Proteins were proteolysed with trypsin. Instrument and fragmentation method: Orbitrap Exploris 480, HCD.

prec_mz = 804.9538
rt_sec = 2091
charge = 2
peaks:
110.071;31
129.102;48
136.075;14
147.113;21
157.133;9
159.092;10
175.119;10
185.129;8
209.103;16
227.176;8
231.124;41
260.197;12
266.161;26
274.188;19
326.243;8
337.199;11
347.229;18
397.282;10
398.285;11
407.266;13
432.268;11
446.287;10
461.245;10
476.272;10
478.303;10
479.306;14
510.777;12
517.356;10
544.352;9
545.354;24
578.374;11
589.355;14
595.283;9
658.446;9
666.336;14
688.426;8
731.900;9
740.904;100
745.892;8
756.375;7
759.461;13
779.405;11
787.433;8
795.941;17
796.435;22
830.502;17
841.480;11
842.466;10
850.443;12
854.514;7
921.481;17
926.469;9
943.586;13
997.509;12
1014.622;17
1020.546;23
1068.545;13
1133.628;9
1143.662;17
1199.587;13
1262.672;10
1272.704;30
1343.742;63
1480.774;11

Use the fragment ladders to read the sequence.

Precursor record: m/z 804.9538 | charge 2+ | neutral mass 1607.893 Da.

From a start of water plus a proton (19.018), the y ions read from the C-terminal end:
y1 147.113: +128.095 = K
y2 260.197: +113.084 = L/I
y3 347.229: +87.032 = S
y4 476.272: +129.043 = E
y5 589.355: +113.083 = L/I
y6 688.426: +99.071 = V
y7 759.461: +71.035 = A
y8 830.502: +71.041 = A
y9 943.586: +113.084 = L/I
y10 1014.622: +71.036 = A
y11 1143.662: +129.040 = E
y12 1272.704: +129.042 = E
y13 1343.742: +71.038 = A
From the final y ion to the whole peptide (MH+): 265.16 = perhaps H + K (order unknown)

b ladder, starting at 1.007 for a proton, read from the N-terminus:
b2 266.161: +265.154 = perhaps H + K (order unknown)
b3 337.199: +71.038 = A
b5 595.283: +258.084 = perhaps E + E
b7 779.405: +184.122 = perhaps A + L/I (order unknown)
b8 850.443: +71.038 = A
b9 921.481: +71.038 = A
b10 1020.546: +99.065 = V
b11 1133.628: +113.082 = L/I
b12 1262.672: +129.044 = E
Gap from the last b ion to MH+ - H2O: 328.22 = an open gap

Putting the steps together: <gap 265.154>AEEALAAVLESLK. This is not a full sequence. Mass does not tell L from I, so L stands for either.

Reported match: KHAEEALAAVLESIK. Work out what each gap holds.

- KH: calculated 265.154, observed 265.154
Whole peptide: calculated 1607.888 Da, measured 1607.893.

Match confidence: 0.99
Annotated peaks: 110.071 Imm-H | 129.102 y1-H2O | 147.113 y1 | 157.133 AL-CO internal | 185.129 AL internal | 209.103 HA internal | 260.197 y2 | 266.161 b2 | 337.199 b3 | 347.229 y3 | 461.245 b9++ | 476.272 y4 | 510.777 b10++ | 589.355 y5 | 595.283 b5 | 688.426 y6 | 731.900 b14++ | 740.904 y14++ | 759.461 y7 | 779.405 b7 | 795.941 p-H2O++ | 796.435 p-NH3++ | 830.502 y8 | 850.443 b8 | 921.481 b9 | 943.586 y9 | 1014.622 y10 | 1020.546 b10 | 1133.628 b11 | 1143.662 y11 | 1262.672 b12 | 1272.704 y12 | 1343.742 y13